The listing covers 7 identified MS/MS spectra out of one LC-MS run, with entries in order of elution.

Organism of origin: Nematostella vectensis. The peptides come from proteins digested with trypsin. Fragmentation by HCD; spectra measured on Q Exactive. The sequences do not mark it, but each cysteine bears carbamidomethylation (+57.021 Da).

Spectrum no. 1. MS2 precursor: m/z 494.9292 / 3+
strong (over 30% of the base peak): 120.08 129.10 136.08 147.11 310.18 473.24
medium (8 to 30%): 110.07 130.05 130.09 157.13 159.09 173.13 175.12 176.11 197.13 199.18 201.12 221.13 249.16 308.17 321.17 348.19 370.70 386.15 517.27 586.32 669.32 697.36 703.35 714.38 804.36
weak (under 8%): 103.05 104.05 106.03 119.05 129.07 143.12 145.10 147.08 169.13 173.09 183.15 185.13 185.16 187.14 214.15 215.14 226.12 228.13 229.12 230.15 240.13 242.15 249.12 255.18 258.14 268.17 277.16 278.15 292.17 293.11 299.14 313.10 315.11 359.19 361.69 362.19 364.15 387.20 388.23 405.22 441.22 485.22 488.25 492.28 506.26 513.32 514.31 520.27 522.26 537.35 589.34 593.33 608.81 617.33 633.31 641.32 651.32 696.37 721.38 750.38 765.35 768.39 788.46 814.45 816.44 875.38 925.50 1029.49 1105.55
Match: FTKEYVQIYYK via the M+1 peak (0.99)
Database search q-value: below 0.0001; Precursor neutral mass: 1481.766 Da (M+1 peak)
Explained peaks:
  147.11 y1
  310.18 y2
  473.24 y3
  586.32 y4
  714.38 y5
  1105.55 y8
  617.33 y9^2
  249.12 b2
  506.26 b4
  669.32 b5
  768.39 b6
  129.10 y1-H2O
  130.09 y1-NH3
  292.17 y2-H2O
  147.08 y2-NH3^2
  697.36 y5-NH3
  608.81 y9-NH3^2
  488.25 b4-H2O
  651.32 b5-H2O
  750.38 b6-H2O
  221.13 a2
  214.15 internal QI-CO
  228.13 internal VQ
  230.15 internal TK
  240.13 internal KE-H2O
  242.15 internal QI
  249.16 internal IY-CO
  258.14 internal KE
  277.16 internal IY
  293.11 internal EY
  359.19 internal TKE
  405.22 internal QIY
  520.27 internal KEYV
  120.08 immonium F
  136.08 immonium Y

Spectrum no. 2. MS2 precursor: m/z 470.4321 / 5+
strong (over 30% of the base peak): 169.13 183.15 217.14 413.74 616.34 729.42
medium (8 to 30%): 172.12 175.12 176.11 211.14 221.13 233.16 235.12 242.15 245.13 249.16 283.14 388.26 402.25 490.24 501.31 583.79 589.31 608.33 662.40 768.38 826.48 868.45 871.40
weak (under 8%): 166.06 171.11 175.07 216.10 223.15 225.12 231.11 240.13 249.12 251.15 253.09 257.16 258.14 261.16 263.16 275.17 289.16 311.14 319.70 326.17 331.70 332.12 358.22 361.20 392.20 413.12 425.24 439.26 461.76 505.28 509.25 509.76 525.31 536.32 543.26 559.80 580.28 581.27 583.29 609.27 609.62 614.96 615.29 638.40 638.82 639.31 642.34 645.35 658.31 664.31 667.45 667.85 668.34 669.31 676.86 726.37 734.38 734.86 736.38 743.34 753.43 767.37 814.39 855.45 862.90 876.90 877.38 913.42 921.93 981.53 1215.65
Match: IMLFTNCDHPHIDDLHLQK via the M+1 peak (0.99)
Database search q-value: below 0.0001; Protein match: DNA helicase (NEMVEDRAFT_v1g238226, A7RH48); Residues: 163-181; Precursor neutral mass: 2347.124 Da (M+1 peak)
Explained peaks:
  275.17 y2
  388.26 y3
  525.31 y4
  263.16 y4^2
  638.40 y5
  319.70 y5^2
  753.43 y6
  868.45 y7
  981.53 y8
  559.80 y9^2
  1215.65 y10
  608.33 y10^2
  676.86 y11^2
  734.38 y12^2
  814.39 y13^2
  543.26 y13^3
  871.40 y14^2
  581.27 y14^3
  921.93 y15^2
  614.96 y15^3
  245.13 b2
  358.22 b3
  505.28 b4
  257.16 y2-H2O
  258.14 y2-NH3
  667.85 y11-H2O^2
  668.34 y11-NH3^2
  862.90 y14-NH3^2
  913.42 y15-NH3^2
  217.14 a2
  392.20 internal MLF
  413.12 internal CDH
  615.29 y15^3+i

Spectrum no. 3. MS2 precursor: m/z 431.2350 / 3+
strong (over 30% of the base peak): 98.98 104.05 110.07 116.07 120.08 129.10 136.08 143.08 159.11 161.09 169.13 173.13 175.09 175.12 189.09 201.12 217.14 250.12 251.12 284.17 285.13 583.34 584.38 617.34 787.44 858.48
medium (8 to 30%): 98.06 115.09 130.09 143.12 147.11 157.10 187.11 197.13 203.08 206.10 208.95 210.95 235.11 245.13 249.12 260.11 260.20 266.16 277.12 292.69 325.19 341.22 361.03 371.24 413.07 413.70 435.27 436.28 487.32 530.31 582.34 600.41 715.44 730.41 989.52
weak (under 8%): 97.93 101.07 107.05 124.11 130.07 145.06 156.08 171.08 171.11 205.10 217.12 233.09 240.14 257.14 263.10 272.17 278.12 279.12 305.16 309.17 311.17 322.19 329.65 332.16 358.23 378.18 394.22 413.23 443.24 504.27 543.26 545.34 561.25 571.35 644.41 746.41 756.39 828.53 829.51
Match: TSLMAGLSVFHK via the M+1 peak (0.99)
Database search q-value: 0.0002; Protein match: DNA primase (NEMVEDRAFT_v1g170128, A7SFT3); Residues: 384-395; Precursor neutral mass: 1290.683 Da (M+1 peak)
Explained peaks:
  147.11 y1
  284.17 y2
  530.31 y4
  617.34 y5
  309.17 y5^2
  787.44 y7
  394.22 y7^2
  858.48 y8
  989.52 y9
  189.09 b2
  129.10 y1-H2O
  130.09 y1-NH3
  266.16 y2-H2O
  413.23 y3-H2O
  171.08 b2-H2O
  543.26 b6-H2O
  161.09 a2
  260.11 internal MAG
  332.16 internal SLM
  104.05 immonium M
  110.07 immonium H
  120.08 immonium F

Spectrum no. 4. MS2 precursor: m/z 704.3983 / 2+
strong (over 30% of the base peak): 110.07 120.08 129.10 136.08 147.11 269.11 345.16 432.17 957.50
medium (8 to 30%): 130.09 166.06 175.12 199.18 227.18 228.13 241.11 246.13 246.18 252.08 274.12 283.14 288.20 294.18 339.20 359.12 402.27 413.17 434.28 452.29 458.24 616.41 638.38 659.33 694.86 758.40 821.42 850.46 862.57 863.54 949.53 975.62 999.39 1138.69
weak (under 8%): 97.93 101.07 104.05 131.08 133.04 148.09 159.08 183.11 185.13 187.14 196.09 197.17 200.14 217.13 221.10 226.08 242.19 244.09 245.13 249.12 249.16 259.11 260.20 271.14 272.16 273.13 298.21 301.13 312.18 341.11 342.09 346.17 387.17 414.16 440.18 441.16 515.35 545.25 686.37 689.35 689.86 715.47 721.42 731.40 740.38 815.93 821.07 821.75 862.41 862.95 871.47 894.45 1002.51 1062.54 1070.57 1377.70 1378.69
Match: MHYIFVTLGVVK via the M+1 peak (0.99)
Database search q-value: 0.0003; Protein match: GST C-terminal domain-containing protein (NEMVEDRAFT_v1g247826, A7SWL2); Residues: 184-195; Precursor neutral mass: 1406.782 Da (M+1 peak)
Explained peaks:
  147.11 y1
  246.18 y2
  402.27 y4
  515.35 y5
  616.41 y6
  715.47 y7
  975.62 y9
  1138.69 y10
  638.38 y11^2
  269.11 b2
  432.17 b3
  545.25 b4
  1062.54 b9
  129.10 y1-H2O
  130.09 y1-NH3
  414.16 b3-H2O
  241.11 a2
  272.16 internal TLG
  104.05 immonium M
  110.07 immonium H
  120.08 immonium F
  136.08 immonium Y

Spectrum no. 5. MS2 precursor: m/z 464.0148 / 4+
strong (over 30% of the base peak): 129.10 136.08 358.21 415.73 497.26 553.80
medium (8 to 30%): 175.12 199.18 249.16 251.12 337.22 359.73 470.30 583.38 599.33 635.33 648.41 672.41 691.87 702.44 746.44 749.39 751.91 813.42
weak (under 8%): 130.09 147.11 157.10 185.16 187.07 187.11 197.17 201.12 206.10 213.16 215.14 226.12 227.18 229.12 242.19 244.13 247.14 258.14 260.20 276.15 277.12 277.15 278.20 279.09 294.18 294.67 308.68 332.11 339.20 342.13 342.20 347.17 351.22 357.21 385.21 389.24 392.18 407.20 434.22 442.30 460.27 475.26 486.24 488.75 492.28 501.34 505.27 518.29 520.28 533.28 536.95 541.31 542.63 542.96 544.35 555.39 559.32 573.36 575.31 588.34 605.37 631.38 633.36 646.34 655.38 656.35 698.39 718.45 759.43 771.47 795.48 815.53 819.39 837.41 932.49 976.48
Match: LLKDLYLYDVLRGDR via the M+1 peak (0.99)
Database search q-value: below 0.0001; Protein match: Asparagine synthetase [glutamine-hydrolyzing] (NEMVEDRAFT_v1g163815, A7RXD3); Residues: 390-404; Precursor neutral mass: 1852.030 Da (M+1 peak)
Explained peaks:
  175.12 y1
  347.17 y3
  308.68 y5^2
  358.21 y6^2
  415.73 y7^2
  497.26 y8^2
  553.80 y9^2
  635.33 y10^2
  691.87 y11^2
  749.39 y12^2
  542.63 y13^3
  227.18 b2
  470.30 b4
  583.38 b5
  746.44 b6
  486.24 y4-NH3
  599.33 y5-NH3
  698.39 y6-NH3
  976.48 y8-NH3
  488.75 y8-NH3^2
  199.18 a2
  442.30 a4
  555.39 a5
  718.45 a6
  185.16 internal VL-CO
  201.12 internal DL-CO
  213.16 internal VL
  229.12 internal DL
  242.19 internal LK
  244.13 internal KD
  249.16 internal LY-CO
  277.15 internal LY
  357.21 internal LKD
  392.18 internal DLY
  505.27 internal DLYL
  520.28 internal KDLY
  136.08 immonium Y
  542.96 y13^3+i

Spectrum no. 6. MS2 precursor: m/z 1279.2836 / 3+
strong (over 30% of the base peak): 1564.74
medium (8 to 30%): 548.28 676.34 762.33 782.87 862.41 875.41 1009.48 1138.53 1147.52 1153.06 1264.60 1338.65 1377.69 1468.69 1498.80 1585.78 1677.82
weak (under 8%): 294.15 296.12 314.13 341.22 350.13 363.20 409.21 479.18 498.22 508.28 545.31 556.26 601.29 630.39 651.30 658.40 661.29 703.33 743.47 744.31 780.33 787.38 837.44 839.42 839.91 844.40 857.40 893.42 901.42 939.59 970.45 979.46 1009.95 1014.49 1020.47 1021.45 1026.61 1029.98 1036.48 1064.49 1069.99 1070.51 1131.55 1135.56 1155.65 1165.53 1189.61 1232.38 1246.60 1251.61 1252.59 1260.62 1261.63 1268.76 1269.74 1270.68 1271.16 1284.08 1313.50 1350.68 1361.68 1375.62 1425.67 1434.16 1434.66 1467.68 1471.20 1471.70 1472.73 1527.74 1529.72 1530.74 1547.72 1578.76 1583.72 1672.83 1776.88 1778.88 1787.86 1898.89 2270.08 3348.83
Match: YADESITIPKPDYWGGYTVIPESIEFWQGQTSR via the M+2 peak (0.99)
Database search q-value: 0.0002; Protein match: pyridoxal 5'-phosphate synthase (NEMVEDRAFT_v1g80869, A7RG83); Residues: 157-189; Precursor neutral mass: 3834.829 Da (M+2 peak)
Explained peaks:
  363.20 y3
  548.28 y5
  676.34 y6
  862.41 y7
  1009.48 y8
  1138.53 y9
  1251.61 y10
  1338.65 y11
  1467.68 y12
  1564.74 y13
  782.87 y13^2
  1677.82 y14
  839.42 y14^2
  1776.88 y15
  1252.59 y21^2
  1471.20 y25^2
  1527.74 y26^2
  350.13 b3
  479.18 b4
  780.33 b7
  893.42 b8
  2270.08 b20
  1135.56 b20^2
  844.40 y7-H2O
  1547.72 y13-NH3
  661.29 b6-H2O
  762.33 b7-H2O
  875.41 b8-H2O
  970.45 b17-NH3^2
  1020.47 b18-H2O^2
  1069.99 b19-H2O^2
  1070.51 b19-NH3^2
  296.12 internal PES-H2O
  314.13 internal PES
  556.26 internal PESIE
  601.29 internal PKPDY
  703.33 internal PESIEF
  787.38 internal PKPDYW
  1468.69 y12+i
  1471.70 y25^2+i

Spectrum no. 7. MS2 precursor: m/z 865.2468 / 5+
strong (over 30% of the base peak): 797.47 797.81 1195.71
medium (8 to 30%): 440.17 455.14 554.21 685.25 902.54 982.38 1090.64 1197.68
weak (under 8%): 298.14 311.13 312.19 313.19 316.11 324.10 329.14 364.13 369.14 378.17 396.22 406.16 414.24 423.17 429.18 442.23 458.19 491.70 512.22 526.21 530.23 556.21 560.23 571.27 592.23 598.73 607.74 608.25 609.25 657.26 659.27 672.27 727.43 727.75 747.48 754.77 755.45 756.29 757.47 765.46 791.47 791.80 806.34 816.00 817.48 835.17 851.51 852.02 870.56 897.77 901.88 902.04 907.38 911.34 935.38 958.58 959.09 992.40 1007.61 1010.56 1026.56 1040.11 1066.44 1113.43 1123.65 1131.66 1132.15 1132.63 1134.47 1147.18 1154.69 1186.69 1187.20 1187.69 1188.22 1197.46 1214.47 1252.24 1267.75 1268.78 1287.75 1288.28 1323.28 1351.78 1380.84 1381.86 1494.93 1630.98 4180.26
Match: MCYVMPEAMTFEEGAAIPITYLTAHLILFHLGNLGLRK via the M+1 peak (0.99)
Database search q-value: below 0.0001; Protein match: Enoyl reductase (ER) domain-containing protein (NEMVEDRAFT_v1g86996, A7RMP3); Residues: 142-179; Precursor neutral mass: 4321.198 Da (M+1 peak)
Explained peaks:
  757.47 y7
  870.56 y8
  1007.61 y9
  1154.69 y10
  1267.75 y11
  1380.84 y12
  747.48 y13^2
  1630.98 y14
  816.00 y14^2
  851.51 y15^2
  902.04 y16^2
  958.58 y17^2
  1040.11 y18^2
  1090.64 y19^2
  727.43 y19^3
  1147.18 y20^2
  1195.71 y21^2
  797.47 y21^3
  1252.24 y22^2
  835.17 y22^3
  1287.75 y23^2
  1323.28 y24^2
  1351.78 y25^2
  455.14 b3
  554.21 b4
  685.25 b5
  911.34 b7
  982.38 b8
  1113.43 b9
  1214.47 b10
  1186.69 y21-H2O^2
  1187.20 y21-NH3^2
  526.21 a4
  657.26 a5
  298.14 internal PEA
  312.19 internal PIT
  313.19 internal GAAI
  316.11 internal EEG
  324.10 internal CY
  329.14 internal EGAA
  378.17 internal TFE
  406.16 internal FEE
  423.17 internal CYV
  429.18 internal MPEA
  530.23 internal PEAMT
  727.75 y19^3+i
  797.81 y21^3+i
  852.02 y15^2+i
  959.09 y17^2+i